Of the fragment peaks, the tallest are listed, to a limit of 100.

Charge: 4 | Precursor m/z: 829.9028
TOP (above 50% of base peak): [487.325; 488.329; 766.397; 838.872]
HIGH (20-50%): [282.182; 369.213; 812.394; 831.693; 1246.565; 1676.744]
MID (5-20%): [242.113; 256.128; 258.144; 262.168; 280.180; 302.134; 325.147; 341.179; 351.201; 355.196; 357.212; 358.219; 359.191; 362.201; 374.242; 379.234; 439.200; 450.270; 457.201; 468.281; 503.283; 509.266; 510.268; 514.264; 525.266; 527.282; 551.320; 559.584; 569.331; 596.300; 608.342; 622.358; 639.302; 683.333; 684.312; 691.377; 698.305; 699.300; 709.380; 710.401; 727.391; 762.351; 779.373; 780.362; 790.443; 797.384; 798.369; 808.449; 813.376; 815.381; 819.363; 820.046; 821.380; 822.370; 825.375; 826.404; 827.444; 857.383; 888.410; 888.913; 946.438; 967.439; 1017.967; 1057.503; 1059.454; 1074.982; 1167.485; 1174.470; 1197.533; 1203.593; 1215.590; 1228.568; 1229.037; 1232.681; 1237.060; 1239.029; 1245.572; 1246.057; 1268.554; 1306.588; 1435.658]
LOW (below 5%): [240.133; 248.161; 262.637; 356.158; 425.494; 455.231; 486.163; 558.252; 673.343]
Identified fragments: 280.180 = y2 | 510.268 = y4 | 639.302 = y5 | 857.383 = y7 | 1059.454 = y9 | 1174.470 = y10 | 1306.588 = y11 | 1676.744 = y15 | 838.872 = y15^2+ | 559.584 = y15^3+ | 888.410 = y16^2+ | 967.439 = y18^2+ | 1017.967 = y19^2+ | 1074.982 = y20^2+ | 1197.533 = y23^2+ | 1246.057 = y24^2+ | 258.144 = b3 | 359.191 = b4 | 569.331 = b6 | 727.391 = b8 | 262.168 = y2-18 | 1237.060 = y24-18^2+ | 240.133 = b3-18 | 341.179 = b4-18 | 551.320 = b6-18 | 622.358 = b7-18 | 709.380 = b8-18 | 808.449 = b9-18 | 242.113 = internal PGS | 256.128 = internal GTP | 282.182 = internal PIA | 355.196 = internal VGTP | 369.213 = internal GTPI | 457.201 = internal PGSTN | 468.281 = internal PIASV | 558.252 = internal PGSTNT | 888.913 = y16^2+ isotope | 1246.565 = y24^2+ isotope
Match: TVGTPIASVPGSTNTGTVPGSEK(+4)DSDSMETEEK(+4)
Probability: 99%
Competing matches: none in contention
Modified residues: a SILAC label on K23 and a SILAC label on K33 | Intensity explained: 41% | Bonds covered: 18 of 32 | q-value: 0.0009 | Taxon: Homo sapiens | Measured neutral mass: 3315.582 Da | Order not shown by the fragments: T1-G3, P5-I6, A7-S8, G11-T13, G16-T17, P19-E22, S25-D26, S27-M28, T30-E31, E32-K33

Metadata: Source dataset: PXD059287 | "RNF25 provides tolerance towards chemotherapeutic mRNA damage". Organism(s): Homo sapiens. The sample: strain: HAP1; material: cells; dose: 5 µM; time: 4 hours; extract: diGly (ubiquitin remnant) peptide enrichment. Protease used: trypsin. Data were collected with HCD fragmentation on Q Exactive Plus.